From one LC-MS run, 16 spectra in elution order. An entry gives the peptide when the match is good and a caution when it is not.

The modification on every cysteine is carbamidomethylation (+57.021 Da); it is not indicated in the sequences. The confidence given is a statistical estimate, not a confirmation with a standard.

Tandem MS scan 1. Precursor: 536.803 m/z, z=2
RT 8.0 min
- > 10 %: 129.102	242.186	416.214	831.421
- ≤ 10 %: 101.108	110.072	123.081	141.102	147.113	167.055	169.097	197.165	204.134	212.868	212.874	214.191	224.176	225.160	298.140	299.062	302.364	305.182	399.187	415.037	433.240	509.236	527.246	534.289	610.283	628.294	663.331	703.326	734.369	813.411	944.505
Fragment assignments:
y1 +K 147.113
y2 +G 204.134
y3 +T 305.182
y4 +Q 433.240
y5 +T 534.289
y6 +E 663.331
y7 +A 734.369
y8 +P 831.421
y8^2+ 416.214
y9 +I 944.505
b2 +KI 242.186
y1-H2O 129.102
y8-H2O 813.411
b2-H2O 224.176
b2-NH3 225.160
a1 101.108
a2 214.191
internal-PA-CO 141.102
internal-PA 169.097
internal-PAE 298.140
internal-PAET 399.187
internal-PAETQ 527.246
internal-PAETQT 628.294
Likeliest peptide: KIPAETQTGK
Chance of being right: 0.99
Formula: C46H81N13O16; Cleavages seen: 9 of 9; Species: Legionella pneumophila

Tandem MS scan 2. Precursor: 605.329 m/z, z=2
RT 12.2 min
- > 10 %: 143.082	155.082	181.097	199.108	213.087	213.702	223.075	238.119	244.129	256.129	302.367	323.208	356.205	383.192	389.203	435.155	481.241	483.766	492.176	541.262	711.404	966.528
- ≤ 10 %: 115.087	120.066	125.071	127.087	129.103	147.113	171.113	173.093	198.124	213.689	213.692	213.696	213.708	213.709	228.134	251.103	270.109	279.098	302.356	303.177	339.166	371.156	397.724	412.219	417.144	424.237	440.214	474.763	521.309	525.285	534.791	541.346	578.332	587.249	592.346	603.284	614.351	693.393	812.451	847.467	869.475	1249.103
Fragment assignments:
y1 +T 120.066
y4 +PTA 389.203
y6 +PK 614.351
y7 +P 711.404
y7^2+ 356.205
y8 +T 812.451
y9 +G 869.475
y10 +P 966.528
y10^2+ 483.766
b2 +AA 143.082
b3 +T 244.129
y2-H2O 173.093
y7-H2O 693.393
y8-H2O^2+ 397.724
y10-H2O^2+ 474.763
y11-H2O^2+ 525.285
b2-H2O 125.071
b6-H2O 481.241
a2 115.087
internal-TPG-H2O 238.119
internal-TPG 256.129
internal-PPK 323.208
internal-PPKPT 521.309
internal-PGTPPK 578.332
internal-PPKPTA 592.346
Likeliest peptide: AATPGTPPKPTAT
Chance of being right: 0.99
Formula: C53H88N14O18; Cleavages seen: 8 of 12

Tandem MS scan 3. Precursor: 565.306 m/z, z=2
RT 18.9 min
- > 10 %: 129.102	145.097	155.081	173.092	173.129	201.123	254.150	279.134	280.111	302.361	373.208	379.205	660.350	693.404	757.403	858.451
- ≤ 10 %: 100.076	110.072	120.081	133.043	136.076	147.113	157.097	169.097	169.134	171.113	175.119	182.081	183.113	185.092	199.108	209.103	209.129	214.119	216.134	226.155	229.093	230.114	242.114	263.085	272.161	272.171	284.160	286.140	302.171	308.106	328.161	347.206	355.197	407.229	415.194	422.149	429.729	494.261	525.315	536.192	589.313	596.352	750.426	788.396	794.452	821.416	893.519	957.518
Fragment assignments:
y1 +R 175.119
y2 +P 272.171
y5 +GM[+15.9949]I 589.313
y6 +A 660.350
y7 +P 757.403
y7^2+ 379.205
y8^2+ +T 429.729
y9 +V 957.518
b2 +AT 173.092
b3 +V 272.161
b4 +T 373.208
y5-CH4SO 525.315
y6-CH4SO 596.352
y7-CH4SO 693.404
y7-CH4SO^2+ 347.206
y8-CH4SO 794.452
y9-CH4SO 893.519
b2-H2O 155.081
b3-H2O 254.150
b4-H2O 355.197
a2 145.097
internal-PA 169.097
internal-TP-CO 171.113
internal-TV-CO 173.129
internal-TV-H2O 183.113
internal-TP 199.108
internal-TV 201.123
internal-TVT-H2O 284.160
internal-TVT 302.171
Likeliest peptide: ATVTPAGM[+15.9949]IPR
Chance of being right: 0.99
Formula: C48H84N14O15S; Cleavages seen: 7 of 10

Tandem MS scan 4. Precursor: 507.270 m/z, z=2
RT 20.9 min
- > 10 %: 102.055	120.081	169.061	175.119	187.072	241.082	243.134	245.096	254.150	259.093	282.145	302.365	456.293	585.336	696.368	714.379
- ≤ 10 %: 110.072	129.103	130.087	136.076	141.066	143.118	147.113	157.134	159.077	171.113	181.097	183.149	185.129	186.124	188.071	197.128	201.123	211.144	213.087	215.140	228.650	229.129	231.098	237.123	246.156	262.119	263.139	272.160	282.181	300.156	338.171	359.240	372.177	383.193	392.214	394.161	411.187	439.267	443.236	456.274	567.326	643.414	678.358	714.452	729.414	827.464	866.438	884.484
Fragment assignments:
y1 +R 175.119
y2 +A 246.156
y3 +L 359.240
y4 +P 456.293
y4^2+ 228.650
y5 +E 585.336
y6 +E 714.379
y7 +I 827.464
y8 +G 884.484
b2 +EG 187.072
b3 +I 300.156
y2-NH3 229.129
y4-NH3 439.267
y5-H2O 567.326
y6-H2O 696.368
b2-H2O 169.061
b3-H2O 282.145
b4-H2O 411.187
a1 102.055
a2 159.077
a3 272.160
internal-GI-CO 143.118
internal-LA-CO 157.134
internal-GI 171.113
internal-PL-CO 183.149
internal-LA 185.129
internal-PL 211.144
internal-IE-CO 215.140
internal-EE-CO 231.098
internal-EE-H2O 241.082
internal-IE 243.134
internal-EE 259.093
internal-PLA 282.181
internal-IEE 372.177
Likeliest peptide: EGIEEPLAR
Chance of being right: 0.99
Formula: C43H72N12O16; Cleavages seen: 8 of 8

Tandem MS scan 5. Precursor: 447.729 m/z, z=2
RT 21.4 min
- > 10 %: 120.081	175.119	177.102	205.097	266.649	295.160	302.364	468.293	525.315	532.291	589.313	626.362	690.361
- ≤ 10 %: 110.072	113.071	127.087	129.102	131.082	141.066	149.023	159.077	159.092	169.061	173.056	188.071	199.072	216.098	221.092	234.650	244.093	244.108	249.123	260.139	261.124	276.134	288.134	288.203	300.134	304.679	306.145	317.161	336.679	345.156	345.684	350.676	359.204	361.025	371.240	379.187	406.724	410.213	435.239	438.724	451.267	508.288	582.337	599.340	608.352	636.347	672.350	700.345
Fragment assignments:
y1 +R 175.119
y2 +L 288.203
y3 +M[+15.9949] 435.239
y4 +P 532.291
y4^2+ 266.649
y5 +G 589.313
y5^2+ 295.160
y6 +T 690.361
y6^2+ 345.684
b2 +GF 205.097
b3 +T 306.145
y3-CH4SO 371.240
y4-CH4SO 468.293
y4-CH4SO^2+ 234.650
y5-CH4SO 525.315
y6-CH4SO 626.362
y6-H2O 672.350
y6-H2O^2+ 336.679
y7-H2O^2+ 410.213
b3-H2O 288.134
b4-H2O 345.156
a2 177.102
p-H2O^2+ 438.724
internal-TG-CO 131.082
internal-TG-H2O 141.066
internal-TG 159.077
internal-FT 249.123
imm. F 120.081
Likeliest peptide: GFTGPM[+15.9949]LR
Chance of being right: 0.99
Formula: C39H63N11O11S; Cleavages seen: 6 of 7; Species: Legionella pneumophila

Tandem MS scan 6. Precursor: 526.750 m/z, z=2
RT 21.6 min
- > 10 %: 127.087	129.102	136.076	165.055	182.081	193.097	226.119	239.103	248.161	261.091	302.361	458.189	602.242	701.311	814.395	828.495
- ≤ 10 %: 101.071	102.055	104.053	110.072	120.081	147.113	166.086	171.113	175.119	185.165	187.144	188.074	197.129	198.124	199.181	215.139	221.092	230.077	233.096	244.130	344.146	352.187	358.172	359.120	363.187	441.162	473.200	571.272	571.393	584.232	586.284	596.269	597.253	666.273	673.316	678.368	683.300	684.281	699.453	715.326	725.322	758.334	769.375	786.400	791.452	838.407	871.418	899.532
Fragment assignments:
y1 +Y 182.081
y2 +G 239.103
y3 +I 352.187
b2 +DK 244.130
b3 +N 358.172
b4 +D 473.200
b5 +E 602.242
b6 +V 701.311
b7 +I 814.395
b8 +G 871.418
y2-H2O 221.092
b2-H2O 226.119
b5-H2O 584.232
b6-H2O 683.300
b6-NH3 684.281
a6 673.316
a7 786.400
internal-IG 171.113
internal-ND 230.077
internal-DEV 344.146
internal-NDE 359.120
internal-NDEV 458.189
imm. E 102.055
imm. Y 136.076
Likeliest peptide: DKNDEVIGY
Chance of being right: 0.99
Formula: C45H69N11O18; Cleavages seen: 7 of 8

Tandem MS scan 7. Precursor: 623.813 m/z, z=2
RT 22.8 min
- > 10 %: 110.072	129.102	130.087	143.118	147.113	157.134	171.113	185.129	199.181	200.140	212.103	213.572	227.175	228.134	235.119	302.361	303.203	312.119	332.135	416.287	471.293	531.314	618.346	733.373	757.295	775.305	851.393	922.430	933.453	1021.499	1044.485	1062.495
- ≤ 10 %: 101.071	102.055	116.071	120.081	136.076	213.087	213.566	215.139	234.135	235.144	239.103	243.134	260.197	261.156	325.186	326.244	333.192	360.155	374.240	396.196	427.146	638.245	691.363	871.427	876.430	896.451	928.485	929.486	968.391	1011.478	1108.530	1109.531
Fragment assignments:
y1 +K 147.113
y3 +GV 303.203
y4 +I 416.287
y5 +D 531.314
y6 +S 618.346
y7 +D 733.373
y8 +E[+14.0157] 876.430
y9 +G 933.453
y10 +E 1062.495
b2 +AL 185.129
y1-H2O 129.102
y1-NH3 130.087
y10-H2O 1044.485
a2 157.134
imm. E 102.055
Likeliest peptide: ALEGE[+14.0157]DSDIGVK
Chance of being right: 0.90
Formula: C52H87N13O22; Cleavages seen: 9 of 11; Species: Legionella pneumophila

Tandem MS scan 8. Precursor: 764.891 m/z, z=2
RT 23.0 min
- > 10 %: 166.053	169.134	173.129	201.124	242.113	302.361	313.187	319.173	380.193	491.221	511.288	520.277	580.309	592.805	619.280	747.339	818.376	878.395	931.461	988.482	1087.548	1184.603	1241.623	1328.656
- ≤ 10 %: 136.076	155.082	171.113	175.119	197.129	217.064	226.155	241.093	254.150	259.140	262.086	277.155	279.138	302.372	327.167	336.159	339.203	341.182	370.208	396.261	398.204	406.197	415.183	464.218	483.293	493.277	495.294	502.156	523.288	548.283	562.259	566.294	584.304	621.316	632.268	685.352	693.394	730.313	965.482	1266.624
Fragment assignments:
y1 +R 175.119
y3 +SG 319.173
y5 +GD 491.221
y6 +A 562.259
y7 +G 619.280
y8 +Q 747.339
y9 +A 818.376
y10 +I 931.461
y11 +G 988.482
y12 +V 1087.548
y13 +P 1184.603
y13^2+ 592.805
y14 +G 1241.623
y14^2+ 621.316
y15 +S 1328.656
b2 +SI 201.124
y8-NH3 730.313
b4-H2O 327.167
b6-H2O 523.288
b7-H2O 580.309
b8-H2O 693.394
a2 173.129
internal-GP 155.082
internal-PV-CO 169.134
internal-GI 171.113
internal-PV 197.129
internal-SGP 242.113
internal-GPV 254.150
internal-IAQ 313.187
internal-SGPV 341.182
internal-GIAQ 370.208
Likeliest peptide: SISGPVGIAQGAGDSGR
Chance of being right: 0.99
Formula: C62H105N21O24; Cleavages seen: 13 of 16

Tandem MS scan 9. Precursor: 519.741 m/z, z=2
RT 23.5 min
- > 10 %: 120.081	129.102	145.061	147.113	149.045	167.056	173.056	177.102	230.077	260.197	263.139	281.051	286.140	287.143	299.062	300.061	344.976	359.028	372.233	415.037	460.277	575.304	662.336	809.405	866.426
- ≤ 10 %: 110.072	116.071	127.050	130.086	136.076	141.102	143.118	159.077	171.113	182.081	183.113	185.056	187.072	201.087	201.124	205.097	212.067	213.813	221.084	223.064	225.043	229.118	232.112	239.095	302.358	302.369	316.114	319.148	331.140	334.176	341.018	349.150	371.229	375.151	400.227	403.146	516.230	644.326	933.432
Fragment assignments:
y1 +K 147.113
y2 +L 260.197
y4 +GE[+14.0157] 460.277
y5 +D 575.304
y6 +S 662.336
y7 +F 809.405
y8 +G 866.426
b2 +DG 173.056
b3 +G 230.077
y1-H2O 129.102
y1-NH3 130.086
y6-H2O 644.326
b3-H2O 212.067
a2 145.061
internal-DGE[+14.0157] 316.114
internal-GGFS 349.150
internal-SDGE[+14.0157] 403.146
imm. F 120.081
Likeliest peptide: DGGFSDGE[+14.0157]LK
Chance of being right: 0.80

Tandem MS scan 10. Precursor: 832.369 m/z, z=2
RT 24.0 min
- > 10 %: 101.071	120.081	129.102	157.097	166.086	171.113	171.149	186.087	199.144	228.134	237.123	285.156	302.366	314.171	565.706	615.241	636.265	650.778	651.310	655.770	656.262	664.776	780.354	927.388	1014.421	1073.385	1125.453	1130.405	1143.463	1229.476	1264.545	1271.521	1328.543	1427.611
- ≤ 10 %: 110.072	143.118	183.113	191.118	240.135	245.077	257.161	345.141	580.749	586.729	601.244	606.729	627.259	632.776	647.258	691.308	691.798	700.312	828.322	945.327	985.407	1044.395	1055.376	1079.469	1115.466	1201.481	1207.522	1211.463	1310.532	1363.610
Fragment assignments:
y1 +F 166.086
y2 +A 237.123
b2 +VV 199.144
b3 +D 314.171
b6 +EAH 651.310
b7 +E 780.354
b8 +M[+15.9949] 927.388
b9 +S 1014.421
b10 +E 1143.463
b11 +Q 1271.521
b11^2+ 636.265
b12 +G 1328.543
b12^2+ 664.776
b13 +V 1427.611
b10-CH4SO 1079.469
b10-H2O 1125.453
b11-CH4SO 1207.522
b11-H2O^2+ 627.259
b12-CH4SO 1264.545
b12-H2O 1310.532
b12-H2O^2+ 655.770
b12-NH3^2+ 656.262
b13-CH4SO 1363.610
a2 171.149
a10 1115.466
internal-GV-CO 129.102
internal-VA-CO 143.118
internal-GV 157.097
internal-VA 171.113
internal-QG 186.087
internal-GVA 228.134
internal-DE 245.077
internal-QGV 285.156
internal-SEQ 345.141
imm. Q 101.071
imm. H 110.072
imm. F 120.081
Likeliest peptide: VVDEAHEM[+15.9949]SEQGVAF
Chance of being right: 0.99
Formula: C70H106N18O27S; Cleavages seen: 11 of 14; Species: Legionella pneumophila

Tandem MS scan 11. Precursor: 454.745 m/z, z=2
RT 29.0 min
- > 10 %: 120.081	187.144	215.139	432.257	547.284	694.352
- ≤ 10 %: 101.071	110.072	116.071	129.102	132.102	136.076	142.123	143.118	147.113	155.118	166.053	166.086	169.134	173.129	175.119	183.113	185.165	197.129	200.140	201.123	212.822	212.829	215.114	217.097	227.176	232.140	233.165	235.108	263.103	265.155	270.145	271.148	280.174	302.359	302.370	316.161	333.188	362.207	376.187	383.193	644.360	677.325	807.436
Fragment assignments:
y1 +R 175.119
y2 +G 232.140
y3 +T 333.188
y4 +V 432.257
y5 +D 547.284
y6 +F 694.352
y7 +L 807.436
b2 +TL 215.139
b3 +F 362.207
y2-NH3 215.114
y3-NH3 316.161
y6-NH3 677.325
b2-H2O 197.129
a2 187.144
internal-VT-CO 173.129
internal-VT-H2O 183.113
internal-VT 201.123
internal-FD-CO 235.108
internal-FD 263.103
internal-LFD 376.187
imm. F 120.081
Likeliest peptide: TLFDVTGR
Chance of being right: 0.99
Formula: C40H65N11O13; Cleavages seen: 7 of 7

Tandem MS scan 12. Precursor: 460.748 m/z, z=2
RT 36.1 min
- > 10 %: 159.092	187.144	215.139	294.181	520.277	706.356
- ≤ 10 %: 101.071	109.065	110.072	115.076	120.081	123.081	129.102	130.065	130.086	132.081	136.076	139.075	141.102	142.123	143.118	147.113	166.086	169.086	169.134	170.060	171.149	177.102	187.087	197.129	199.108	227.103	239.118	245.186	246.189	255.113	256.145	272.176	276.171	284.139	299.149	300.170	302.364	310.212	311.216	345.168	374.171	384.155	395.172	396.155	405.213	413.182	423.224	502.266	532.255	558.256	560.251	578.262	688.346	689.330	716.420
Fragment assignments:
y1 +K 147.113
y2 +F 294.181
y3 +E 423.224
y4 +P 520.277
y5 +W 706.356
b2 +TL 215.139
y1-H2O 129.102
y1-NH3 130.086
y2-H2O 276.171
y3-H2O 405.213
y4-H2O 502.266
y5-H2O 688.346
y5-NH3 689.330
y5-NH3^2+ 345.168
b2-H2O 197.129
a2 187.144
internal-PE-CO 199.108
internal-PE 227.103
internal-WP-CO 256.145
internal-LW-CO 272.176
internal-WP 284.139
internal-LW 300.170
internal-PEF 374.171
internal-WPE-H2O 395.172
internal-WPE 413.182
internal-WPEF 560.251
imm. F 120.081
imm. W 159.092
Likeliest peptide: TLWPEFK
Chance of being right: 0.99
Formula: C46H65N9O11; Cleavages seen: 5 of 6

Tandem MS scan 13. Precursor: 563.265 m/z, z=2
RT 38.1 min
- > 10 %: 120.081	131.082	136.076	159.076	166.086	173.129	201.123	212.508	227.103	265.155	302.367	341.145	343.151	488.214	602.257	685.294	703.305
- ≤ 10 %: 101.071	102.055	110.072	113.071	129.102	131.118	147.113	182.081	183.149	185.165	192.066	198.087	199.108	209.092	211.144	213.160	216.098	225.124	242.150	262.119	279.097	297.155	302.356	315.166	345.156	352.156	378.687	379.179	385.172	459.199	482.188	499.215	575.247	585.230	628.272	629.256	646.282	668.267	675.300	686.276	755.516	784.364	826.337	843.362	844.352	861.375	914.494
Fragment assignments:
y1 +F 166.086
y2 +V 265.155
b2 +AS 159.076
b4 +PE 385.172
b5 +N 499.215
b6 +F 646.282
b8 +NT 861.375
b5-NH3 482.188
b6-H2O 628.272
b6-NH3 629.256
b8-H2O 843.362
b8-NH3 844.352
a2 131.082
internal-TV-CO 173.129
internal-NT-H2O 198.087
internal-PE-CO 199.108
internal-TV 201.123
internal-PE-H2O 209.092
internal-NT 216.098
internal-PE 227.103
internal-NF 262.119
internal-NTV-H2O 297.155
internal-NTV 315.166
internal-PEN 341.145
internal-PENF 488.214
internal-PENFN 602.257
internal-PENFNT 703.305
imm. E 102.055
imm. F 120.081
Likeliest peptide: ASPENFNTVF
Chance of being right: 0.99
Formula: C51H72N12O17; Cleavages seen: 6 of 9; Species: Legionella pneumophila

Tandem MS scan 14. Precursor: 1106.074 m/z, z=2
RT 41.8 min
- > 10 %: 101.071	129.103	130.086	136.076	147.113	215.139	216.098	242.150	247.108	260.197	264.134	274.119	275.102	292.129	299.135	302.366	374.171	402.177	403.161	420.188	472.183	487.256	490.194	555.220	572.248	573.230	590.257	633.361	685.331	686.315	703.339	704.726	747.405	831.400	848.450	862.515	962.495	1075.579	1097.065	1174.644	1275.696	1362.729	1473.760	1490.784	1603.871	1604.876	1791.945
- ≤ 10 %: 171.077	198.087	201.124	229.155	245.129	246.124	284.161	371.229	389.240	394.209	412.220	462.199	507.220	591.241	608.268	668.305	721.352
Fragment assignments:
y1 +K 147.113
y2 +I 260.197
y3 +E 389.240
y5 +PF 633.361
y6 +N 747.405
y7 +T 848.450
y8 +N 962.495
y9 +I 1075.579
y10 +V 1174.644
y11 +T 1275.696
y12 +S 1362.729
y13 +Q 1490.784
y14 +I 1603.871
y16 +ST 1791.945
b2 +QY 292.129
b3 +Q 420.188
b4 +S 507.220
b5 +T 608.268
b6 +I 721.352
y1-H2O 129.103
y1-NH3 130.086
y3-H2O 371.229
y13-NH3 1473.760
b2-H2O 274.119
b2-NH3 275.102
b3-H2O 402.177
b3-NH3 403.161
b4-NH3 490.194
b5-H2O 590.257
b5-NH3 591.241
b6-H2O 703.339
b7-H2O 831.400
a1 101.071
a2 264.134
p-H2O^2+ 1097.065
internal-QS-H2O 198.087
internal-TV 201.124
internal-TI 215.139
internal-QS 216.098
internal-IQ 242.150
internal-PF 245.129
internal-PFE 374.171
internal-PFEI 487.256
imm. Y 136.076
y14 isotope 1604.876
Likeliest peptide: QYQSTIQSTVINTNPFEIK
Chance of being right: 0.99
Formula: C98H155N25O33; Cleavages seen: 16 of 18

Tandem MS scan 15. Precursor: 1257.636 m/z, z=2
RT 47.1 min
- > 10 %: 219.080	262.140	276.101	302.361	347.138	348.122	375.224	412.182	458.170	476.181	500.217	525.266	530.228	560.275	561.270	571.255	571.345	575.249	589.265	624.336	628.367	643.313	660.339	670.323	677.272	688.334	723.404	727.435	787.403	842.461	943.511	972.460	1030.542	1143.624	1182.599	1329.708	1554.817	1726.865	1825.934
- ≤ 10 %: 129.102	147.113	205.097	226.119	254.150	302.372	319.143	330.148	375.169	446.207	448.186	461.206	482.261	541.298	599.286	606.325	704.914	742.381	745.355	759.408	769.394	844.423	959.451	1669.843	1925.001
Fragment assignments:
y1 +K 147.113
y2 +D 262.140
y3 +I 375.224
y5 +PV 571.345
y6 +G 628.367
y7 +V 727.435
y8 +D 842.461
y9 +T 943.511
y10 +S 1030.542
y11 +L 1143.624
y12 +W 1329.708
y14 +PQ 1554.817
y15 +D 1669.843
y16 +G 1726.865
y17 +V 1825.934
y18 +V 1925.001
b3 +GAM[+15.9949] 276.101
b4 +A 347.138
b5 +E 476.181
b6 +L 589.265
b7 +V 688.334
b8 +V 787.403
b9 +G 844.423
b10 +D 959.451
y1-H2O 129.102
b5-CH4SO 412.182
b5-H2O 458.170
b6-CH4SO 525.266
b6-H2O 571.255
b7-CH4SO 624.336
b7-H2O 670.323
b8-CH4SO 723.404
b8-H2O 769.394
a4 319.143
a5 448.186
a6 561.270
a7 660.339
a8 759.408
internal-AM[+15.9949] 219.080
internal-PQ 226.119
internal-VGP 254.150
internal-M[+15.9949]AE 348.122
internal-M[+15.9949]AEL 461.206
Likeliest peptide: GAM[+15.9949]AELVVGDPQWLSTDVGPVIDK selected as M+1
Chance of being right: 0.99
Formula: C111H177N27O37S; Cleavages seen: 19 of 23

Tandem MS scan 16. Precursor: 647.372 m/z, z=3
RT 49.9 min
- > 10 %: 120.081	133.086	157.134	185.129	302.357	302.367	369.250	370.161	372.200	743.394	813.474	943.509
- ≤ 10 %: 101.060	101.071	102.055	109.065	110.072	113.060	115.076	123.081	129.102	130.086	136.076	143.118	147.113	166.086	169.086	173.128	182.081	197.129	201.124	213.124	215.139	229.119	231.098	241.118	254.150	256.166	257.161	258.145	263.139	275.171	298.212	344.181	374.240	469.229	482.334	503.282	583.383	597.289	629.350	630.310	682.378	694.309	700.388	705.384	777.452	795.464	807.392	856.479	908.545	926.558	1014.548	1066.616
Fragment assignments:
y1 +K 147.113
y2 +Q 275.171
y3 +V 374.240
y4 +E 503.282
y6 +PE[+14.0157] 743.394
y6^2+ 372.200
y7 +L 856.479
y8 +S 943.509
y9 +A 1014.548
b2 +LA 185.129
b3 +L 298.212
b4 +A 369.250
b5 +L 482.334
b6 +T 583.383
b8 +SE[+14.0157] 813.474
b9 +L 926.558
y1-H2O 129.102
y1-NH3 130.086
y2-H2O 257.161
y2-NH3 258.145
b8-H2O 795.464
b9-H2O 908.545
b11-H2O 1066.616
a2 157.134
internal-SL-CO 173.128
internal-LT-H2O 197.129
internal-SL 201.124
internal-PE[+14.0157]-CO 213.124
internal-LT 215.139
internal-EV 229.119
internal-SE[+14.0157] 231.098
internal-PE[+14.0157] 241.118
internal-ALA 256.166
internal-SE[+14.0157]L 344.181
internal-PE[+14.0157]E 370.161
internal-PE[+14.0157]EV 469.229
internal-PE[+14.0157]EVQ 597.289
imm. Q 101.071
imm. E 102.055
Likeliest peptide: LALALTSE[+14.0157]LASLPE[+14.0157]EVQK
Chance of being right: 0.85
Formula: C87H150N20O29; Cleavages seen: 14 of 17; Species: Legionella pneumophila

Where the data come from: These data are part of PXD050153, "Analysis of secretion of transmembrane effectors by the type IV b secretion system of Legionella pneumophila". Source organism: Legionella pneumophila. Digested with trypsin. Fragmentation: HCD; instrument: Q Exactive.